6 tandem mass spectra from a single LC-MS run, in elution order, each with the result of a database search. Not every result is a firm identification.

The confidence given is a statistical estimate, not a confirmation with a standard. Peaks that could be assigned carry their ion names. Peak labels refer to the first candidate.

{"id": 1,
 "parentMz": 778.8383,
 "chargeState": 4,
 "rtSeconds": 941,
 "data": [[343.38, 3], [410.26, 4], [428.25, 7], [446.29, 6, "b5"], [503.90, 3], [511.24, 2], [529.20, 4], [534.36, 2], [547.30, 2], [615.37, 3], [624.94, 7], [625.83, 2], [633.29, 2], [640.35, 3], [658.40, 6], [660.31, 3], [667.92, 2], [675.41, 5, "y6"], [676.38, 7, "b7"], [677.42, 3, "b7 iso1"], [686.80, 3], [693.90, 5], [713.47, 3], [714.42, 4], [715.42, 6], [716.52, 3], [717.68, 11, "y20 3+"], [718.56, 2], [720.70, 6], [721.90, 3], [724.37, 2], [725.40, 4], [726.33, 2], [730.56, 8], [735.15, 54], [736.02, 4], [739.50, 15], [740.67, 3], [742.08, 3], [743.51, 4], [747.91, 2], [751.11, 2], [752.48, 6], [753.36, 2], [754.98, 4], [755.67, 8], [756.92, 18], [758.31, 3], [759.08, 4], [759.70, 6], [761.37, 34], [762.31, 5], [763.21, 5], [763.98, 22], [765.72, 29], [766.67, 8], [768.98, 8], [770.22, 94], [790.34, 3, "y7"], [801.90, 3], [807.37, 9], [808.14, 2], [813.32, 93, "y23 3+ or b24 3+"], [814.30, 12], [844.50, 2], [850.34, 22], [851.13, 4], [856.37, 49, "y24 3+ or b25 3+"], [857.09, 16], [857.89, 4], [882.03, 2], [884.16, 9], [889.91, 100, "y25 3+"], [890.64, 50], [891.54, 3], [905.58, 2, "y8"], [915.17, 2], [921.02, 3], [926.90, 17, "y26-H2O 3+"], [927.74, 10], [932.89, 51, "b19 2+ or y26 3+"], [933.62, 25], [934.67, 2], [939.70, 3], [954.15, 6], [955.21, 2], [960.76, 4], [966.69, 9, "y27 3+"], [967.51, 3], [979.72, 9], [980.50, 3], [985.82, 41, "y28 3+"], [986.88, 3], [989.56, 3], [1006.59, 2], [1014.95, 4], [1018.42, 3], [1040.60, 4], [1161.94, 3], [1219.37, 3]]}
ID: ASGTETEN[Deamidated]GDATAGENKTENKTDDQQGQSK (45%); ASGTETENGDATAGEN[Deamidated]KTENKTDDQQGQSK (15%); ASGTETENGDATAGENKTEN[Deamidated]KTDDQQGQSK (5%)
Precursor neutral mass: 3111.324 Da

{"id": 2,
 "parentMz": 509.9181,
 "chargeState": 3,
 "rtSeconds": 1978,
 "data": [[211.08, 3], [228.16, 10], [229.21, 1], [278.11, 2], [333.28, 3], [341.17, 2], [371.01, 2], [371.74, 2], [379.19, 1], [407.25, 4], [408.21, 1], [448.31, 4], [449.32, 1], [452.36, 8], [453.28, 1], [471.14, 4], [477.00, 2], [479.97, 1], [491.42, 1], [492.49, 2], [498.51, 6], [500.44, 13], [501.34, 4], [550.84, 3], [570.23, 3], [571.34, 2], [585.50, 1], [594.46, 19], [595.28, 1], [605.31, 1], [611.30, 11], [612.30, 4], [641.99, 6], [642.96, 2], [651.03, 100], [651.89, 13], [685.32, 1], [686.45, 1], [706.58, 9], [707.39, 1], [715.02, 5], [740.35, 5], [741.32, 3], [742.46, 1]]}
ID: none found
Precursor neutral mass: 1526.732 Da

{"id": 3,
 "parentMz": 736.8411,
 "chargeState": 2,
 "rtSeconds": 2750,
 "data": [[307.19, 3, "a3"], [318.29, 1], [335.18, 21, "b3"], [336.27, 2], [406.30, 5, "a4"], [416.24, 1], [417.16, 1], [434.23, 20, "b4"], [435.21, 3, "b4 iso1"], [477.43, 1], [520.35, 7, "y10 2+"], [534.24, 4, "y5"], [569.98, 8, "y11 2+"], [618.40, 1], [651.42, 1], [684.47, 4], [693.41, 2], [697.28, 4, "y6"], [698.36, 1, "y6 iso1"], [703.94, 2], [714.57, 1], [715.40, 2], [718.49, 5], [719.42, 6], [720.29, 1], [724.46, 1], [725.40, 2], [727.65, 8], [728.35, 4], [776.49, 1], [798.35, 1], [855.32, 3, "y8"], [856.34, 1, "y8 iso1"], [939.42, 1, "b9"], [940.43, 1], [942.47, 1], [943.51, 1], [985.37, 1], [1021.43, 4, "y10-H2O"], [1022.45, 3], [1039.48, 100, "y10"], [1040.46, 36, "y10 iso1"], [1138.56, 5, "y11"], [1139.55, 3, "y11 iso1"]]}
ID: [Carbamidomethyl]-GGYVPSGTYGSNTR (65%)
Precursor neutral mass: 1471.668 Da

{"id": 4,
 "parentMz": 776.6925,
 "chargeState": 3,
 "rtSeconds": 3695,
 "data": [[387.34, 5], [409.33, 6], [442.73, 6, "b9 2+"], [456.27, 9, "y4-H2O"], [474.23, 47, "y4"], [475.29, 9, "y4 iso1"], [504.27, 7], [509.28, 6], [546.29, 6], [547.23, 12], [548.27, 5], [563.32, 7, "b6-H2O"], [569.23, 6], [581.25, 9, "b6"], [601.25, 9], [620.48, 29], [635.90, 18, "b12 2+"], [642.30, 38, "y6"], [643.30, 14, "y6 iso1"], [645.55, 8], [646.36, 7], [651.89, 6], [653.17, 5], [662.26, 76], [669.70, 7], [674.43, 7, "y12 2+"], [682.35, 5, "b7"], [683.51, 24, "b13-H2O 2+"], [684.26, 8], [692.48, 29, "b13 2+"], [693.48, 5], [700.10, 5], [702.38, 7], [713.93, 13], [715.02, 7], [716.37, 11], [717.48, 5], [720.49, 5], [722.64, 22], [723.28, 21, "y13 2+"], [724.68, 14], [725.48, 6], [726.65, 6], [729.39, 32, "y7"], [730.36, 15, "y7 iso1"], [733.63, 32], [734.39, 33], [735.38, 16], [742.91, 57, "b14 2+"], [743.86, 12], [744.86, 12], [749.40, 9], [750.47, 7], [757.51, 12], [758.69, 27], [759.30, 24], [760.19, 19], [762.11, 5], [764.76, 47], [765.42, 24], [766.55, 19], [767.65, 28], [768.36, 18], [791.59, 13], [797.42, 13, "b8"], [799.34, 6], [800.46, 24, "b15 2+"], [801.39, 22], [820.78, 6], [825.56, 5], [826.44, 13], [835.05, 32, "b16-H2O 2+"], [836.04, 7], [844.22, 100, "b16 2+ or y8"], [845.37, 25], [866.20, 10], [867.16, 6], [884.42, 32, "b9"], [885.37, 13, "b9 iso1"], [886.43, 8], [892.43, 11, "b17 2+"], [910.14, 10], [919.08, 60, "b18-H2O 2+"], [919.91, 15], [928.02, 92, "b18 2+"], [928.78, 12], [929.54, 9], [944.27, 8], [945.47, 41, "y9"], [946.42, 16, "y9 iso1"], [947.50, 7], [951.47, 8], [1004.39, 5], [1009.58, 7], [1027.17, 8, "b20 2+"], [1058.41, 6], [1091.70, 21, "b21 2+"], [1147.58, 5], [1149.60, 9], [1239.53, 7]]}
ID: HTLAGTTDSPC[Propionamide]DLTDSPAPTEK (70%)
Precursor neutral mass: 2327.056 Da

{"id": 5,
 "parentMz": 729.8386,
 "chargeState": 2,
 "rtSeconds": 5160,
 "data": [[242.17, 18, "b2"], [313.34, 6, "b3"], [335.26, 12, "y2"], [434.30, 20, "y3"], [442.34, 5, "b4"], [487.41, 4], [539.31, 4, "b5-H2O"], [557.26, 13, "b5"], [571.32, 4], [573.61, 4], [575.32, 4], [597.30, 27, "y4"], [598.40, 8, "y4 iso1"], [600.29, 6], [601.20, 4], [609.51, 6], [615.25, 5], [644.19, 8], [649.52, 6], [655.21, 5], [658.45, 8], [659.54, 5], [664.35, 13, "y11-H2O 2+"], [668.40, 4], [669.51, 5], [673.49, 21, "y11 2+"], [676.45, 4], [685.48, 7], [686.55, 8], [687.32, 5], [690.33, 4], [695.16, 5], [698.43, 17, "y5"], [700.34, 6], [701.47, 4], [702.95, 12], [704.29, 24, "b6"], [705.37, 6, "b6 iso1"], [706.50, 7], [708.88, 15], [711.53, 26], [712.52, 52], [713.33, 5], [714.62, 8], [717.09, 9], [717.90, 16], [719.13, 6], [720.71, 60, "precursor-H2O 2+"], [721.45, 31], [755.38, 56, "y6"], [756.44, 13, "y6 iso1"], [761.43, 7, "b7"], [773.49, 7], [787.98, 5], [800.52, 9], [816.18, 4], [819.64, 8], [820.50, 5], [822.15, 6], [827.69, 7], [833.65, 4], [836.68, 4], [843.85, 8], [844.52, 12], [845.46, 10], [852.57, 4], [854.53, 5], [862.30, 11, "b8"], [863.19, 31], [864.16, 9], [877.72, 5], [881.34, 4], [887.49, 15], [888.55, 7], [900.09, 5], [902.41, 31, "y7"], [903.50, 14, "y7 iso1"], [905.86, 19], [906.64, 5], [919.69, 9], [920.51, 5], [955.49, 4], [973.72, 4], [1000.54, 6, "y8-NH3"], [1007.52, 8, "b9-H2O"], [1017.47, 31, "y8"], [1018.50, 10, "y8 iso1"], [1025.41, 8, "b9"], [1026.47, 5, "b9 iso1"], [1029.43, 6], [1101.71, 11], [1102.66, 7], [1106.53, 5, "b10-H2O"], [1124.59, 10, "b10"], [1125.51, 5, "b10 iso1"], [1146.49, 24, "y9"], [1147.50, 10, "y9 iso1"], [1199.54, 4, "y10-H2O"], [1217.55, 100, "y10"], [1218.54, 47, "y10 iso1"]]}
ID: IQAEDFGTYVC[Carbamidomethyl]R (99%)
Intensity explained: 54%
Source protein: Basigin (CGI_10013707, K1Q7U7)
Location: 437-448
Precursor neutral mass: 1457.663 Da
Residues the ladder does not order: C11-R12

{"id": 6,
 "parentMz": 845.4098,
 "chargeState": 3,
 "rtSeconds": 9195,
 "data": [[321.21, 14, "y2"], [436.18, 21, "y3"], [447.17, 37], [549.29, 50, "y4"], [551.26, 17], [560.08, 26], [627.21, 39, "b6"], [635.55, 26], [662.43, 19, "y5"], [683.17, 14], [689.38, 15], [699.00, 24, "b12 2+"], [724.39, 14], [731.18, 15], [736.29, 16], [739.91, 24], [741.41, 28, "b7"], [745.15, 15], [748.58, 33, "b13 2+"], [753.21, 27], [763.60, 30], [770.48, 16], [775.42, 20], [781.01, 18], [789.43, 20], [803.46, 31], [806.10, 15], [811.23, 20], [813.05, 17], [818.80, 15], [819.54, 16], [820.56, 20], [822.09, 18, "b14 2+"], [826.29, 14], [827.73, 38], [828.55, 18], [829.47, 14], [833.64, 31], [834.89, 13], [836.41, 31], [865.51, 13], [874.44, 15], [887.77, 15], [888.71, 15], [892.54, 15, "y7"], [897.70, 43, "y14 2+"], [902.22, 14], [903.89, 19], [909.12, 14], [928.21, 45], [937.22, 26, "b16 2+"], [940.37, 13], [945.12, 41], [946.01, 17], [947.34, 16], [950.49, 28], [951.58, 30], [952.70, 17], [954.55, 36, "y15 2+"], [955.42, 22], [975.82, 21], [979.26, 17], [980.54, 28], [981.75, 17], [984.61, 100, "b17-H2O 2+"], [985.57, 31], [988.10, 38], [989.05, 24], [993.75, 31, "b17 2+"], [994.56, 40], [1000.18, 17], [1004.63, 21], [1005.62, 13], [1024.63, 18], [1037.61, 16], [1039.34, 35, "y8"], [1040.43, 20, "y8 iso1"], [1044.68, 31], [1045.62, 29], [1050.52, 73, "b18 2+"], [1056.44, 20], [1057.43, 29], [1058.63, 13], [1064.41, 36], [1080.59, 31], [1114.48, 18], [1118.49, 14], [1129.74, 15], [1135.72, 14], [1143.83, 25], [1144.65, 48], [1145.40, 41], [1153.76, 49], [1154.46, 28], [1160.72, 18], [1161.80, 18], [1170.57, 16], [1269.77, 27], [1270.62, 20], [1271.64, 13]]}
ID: VINNSVNPEWNEVFETIIDC[Propionamide]K (75%)
Precursor neutral mass: 2533.208 Da

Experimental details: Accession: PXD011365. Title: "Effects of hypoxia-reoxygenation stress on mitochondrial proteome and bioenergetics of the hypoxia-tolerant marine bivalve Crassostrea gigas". The sample analysed here came from Magallana gigas. For digestion, trypsin was used. Fragmented by CID. Fragments were measured at unit resolution, so match them within 0.5 m/z.